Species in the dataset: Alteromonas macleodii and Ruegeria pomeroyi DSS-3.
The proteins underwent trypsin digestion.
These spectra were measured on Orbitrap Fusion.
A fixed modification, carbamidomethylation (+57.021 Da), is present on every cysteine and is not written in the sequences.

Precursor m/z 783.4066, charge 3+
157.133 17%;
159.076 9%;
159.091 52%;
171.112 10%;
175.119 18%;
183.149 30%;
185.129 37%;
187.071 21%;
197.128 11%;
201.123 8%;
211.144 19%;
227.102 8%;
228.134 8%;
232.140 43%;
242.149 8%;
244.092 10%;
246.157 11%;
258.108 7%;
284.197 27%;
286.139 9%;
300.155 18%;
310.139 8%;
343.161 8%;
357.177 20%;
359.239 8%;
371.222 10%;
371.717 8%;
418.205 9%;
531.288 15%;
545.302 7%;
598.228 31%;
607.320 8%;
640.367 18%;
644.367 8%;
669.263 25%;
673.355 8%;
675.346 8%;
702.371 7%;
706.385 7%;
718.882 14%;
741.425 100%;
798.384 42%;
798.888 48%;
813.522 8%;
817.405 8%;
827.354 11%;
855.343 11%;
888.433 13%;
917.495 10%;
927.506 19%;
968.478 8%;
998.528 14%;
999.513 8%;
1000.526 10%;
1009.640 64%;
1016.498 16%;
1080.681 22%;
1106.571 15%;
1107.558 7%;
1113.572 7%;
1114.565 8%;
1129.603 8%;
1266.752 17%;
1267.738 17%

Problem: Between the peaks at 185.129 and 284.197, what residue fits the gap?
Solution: Spacing 99.068 -> valine (V), residue mass 99.068.

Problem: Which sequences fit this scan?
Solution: ALVIGGEIPPCQDAWPLLADGR
Confidence: 99%

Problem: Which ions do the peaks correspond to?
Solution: {"y_1": 175.119, "y_2": 232.140, "y_4": 418.205, "y_5": 531.288, "y_6": 644.367, "y_7": 741.425, "y_8": 927.506, "y_10": 1113.572, "y_14++": 798.384, "b_2": 185.129, "b_3": 284.197, "b_7": 640.367, "a_2": 157.133, "int(IGG)": 228.134, "int(GGE)": 244.092, "int(GEI)": 300.155, "int(IGGE)": 357.177, "int(PPCQD)": 598.228, "int(PPCQDA)": 669.263, "imm W": 159.091, "y_14++ isotope": 798.888}

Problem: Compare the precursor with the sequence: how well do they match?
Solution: The deviation from the calculated m/z of 783.4071 is -0.6 ppm.

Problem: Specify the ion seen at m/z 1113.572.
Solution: The ion observed at m/z 1113.572 is y_10. It represents the last 10 residues (DAWPLLADGR), charge 1+.

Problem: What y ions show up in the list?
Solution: y1, y2, y4, y5, y6, y7, y8, y10 and y14.